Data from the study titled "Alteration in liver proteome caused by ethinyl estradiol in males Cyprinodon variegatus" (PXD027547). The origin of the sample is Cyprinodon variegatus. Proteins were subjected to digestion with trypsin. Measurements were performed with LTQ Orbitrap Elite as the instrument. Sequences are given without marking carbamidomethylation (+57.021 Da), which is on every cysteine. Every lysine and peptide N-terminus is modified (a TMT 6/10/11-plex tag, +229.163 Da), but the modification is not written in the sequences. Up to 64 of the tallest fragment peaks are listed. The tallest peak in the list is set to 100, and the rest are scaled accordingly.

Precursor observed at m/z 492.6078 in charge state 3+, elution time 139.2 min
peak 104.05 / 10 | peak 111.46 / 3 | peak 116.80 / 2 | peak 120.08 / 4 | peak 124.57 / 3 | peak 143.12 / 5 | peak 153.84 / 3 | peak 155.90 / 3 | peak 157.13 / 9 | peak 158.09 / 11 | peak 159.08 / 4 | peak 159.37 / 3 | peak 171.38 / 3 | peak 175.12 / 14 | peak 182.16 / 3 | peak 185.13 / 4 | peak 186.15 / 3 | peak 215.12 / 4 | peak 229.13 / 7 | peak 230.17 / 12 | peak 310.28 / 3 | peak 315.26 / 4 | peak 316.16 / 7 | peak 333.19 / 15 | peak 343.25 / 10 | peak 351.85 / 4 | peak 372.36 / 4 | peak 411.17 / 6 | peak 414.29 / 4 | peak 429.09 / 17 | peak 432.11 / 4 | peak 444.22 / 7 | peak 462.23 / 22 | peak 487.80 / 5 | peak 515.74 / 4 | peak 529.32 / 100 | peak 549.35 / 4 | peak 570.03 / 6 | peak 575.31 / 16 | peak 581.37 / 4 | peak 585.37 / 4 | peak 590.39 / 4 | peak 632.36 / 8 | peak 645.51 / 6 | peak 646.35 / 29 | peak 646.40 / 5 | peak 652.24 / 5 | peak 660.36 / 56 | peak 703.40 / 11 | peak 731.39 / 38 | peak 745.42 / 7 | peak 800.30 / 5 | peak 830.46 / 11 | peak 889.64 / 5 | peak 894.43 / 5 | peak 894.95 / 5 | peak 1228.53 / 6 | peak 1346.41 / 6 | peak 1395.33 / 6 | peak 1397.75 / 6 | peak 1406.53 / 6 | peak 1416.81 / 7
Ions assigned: y1+ +R at 175.12, y3+ +SA at 333.19, y4+ +E at 462.23, y5+ +I at 575.31, y6+ +A at 646.35, y7+ +V at 745.42, b1+ +L at 343.25, b2+ +A at 414.29, b3+ +D at 529.32, b4+ +M at 660.36, b5+ +A at 731.39, b6+ +V at 830.46, y1-NH3+ at 158.09, y2-NH3+ at 229.13, y3-NH3+ at 316.16, y4-H2O+ at 444.22, a1+ at 315.26, a4+ at 632.36, a5+ at 703.40, internal AI-CO at 157.13, internal SA at 159.08, internal AI at 185.13, Imm-M at 104.05, whole tag at 230.17
Best match: LADMAVAIESAR 0.99
Elemental formula: C60[13C]4H111N16[15N]O20S | Calculated monoisotopic mass: 1474.8017 Da | Error: -0.1 ppm | Intensity explained: 70% | Bond coverage: 10 of 11 | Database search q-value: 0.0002 | Precursor neutral mass: 1474.802 Da | Residues the ladder does not order: S10-A11